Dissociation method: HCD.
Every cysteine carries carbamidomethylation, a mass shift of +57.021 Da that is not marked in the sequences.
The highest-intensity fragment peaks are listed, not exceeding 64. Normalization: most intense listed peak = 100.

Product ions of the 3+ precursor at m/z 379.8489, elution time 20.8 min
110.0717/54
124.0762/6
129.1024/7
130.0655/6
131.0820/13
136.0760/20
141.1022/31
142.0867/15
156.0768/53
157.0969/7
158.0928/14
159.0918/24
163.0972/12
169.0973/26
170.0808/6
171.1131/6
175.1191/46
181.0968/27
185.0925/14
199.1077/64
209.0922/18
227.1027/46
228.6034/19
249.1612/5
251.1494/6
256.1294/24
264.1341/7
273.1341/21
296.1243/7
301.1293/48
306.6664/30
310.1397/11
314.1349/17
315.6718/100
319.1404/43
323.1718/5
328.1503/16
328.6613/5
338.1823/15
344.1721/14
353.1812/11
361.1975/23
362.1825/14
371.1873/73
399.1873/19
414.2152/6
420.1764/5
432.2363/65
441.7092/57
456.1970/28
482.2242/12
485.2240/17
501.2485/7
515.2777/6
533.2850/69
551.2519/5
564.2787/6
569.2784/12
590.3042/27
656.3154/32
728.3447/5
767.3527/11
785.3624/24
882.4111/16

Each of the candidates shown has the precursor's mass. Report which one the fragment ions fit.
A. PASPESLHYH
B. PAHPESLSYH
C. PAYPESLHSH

The answer is PASPESLHYH, option A.

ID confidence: 99%
Fragment assignments: 110.07 = imm H | 136.08 = imm Y | 141.10 = a2 | 156.08 = y1 | 169.10 = b2 | 228.60 = y3(2+) | 256.13 = b3 | 296.12 = internal SPE-H2O | 301.13 = y2-H2O | 314.13 = internal SPE | 319.14 = y2 | 328.66 = y5(2+) | 338.18 = internal SLH | 353.18 = b4 | 414.22 = internal LHY | 441.71 = y7(2+) | 456.20 = y3 | 482.22 = b5 | 485.22 = y8(2+) | 501.25 = internal SLHY | 551.25 = b6-H2O | 564.28 = internal PESLH | 569.28 = y4 | 656.32 = y5 | 767.35 = y6-H2O | 785.36 = y6 | 882.41 = y7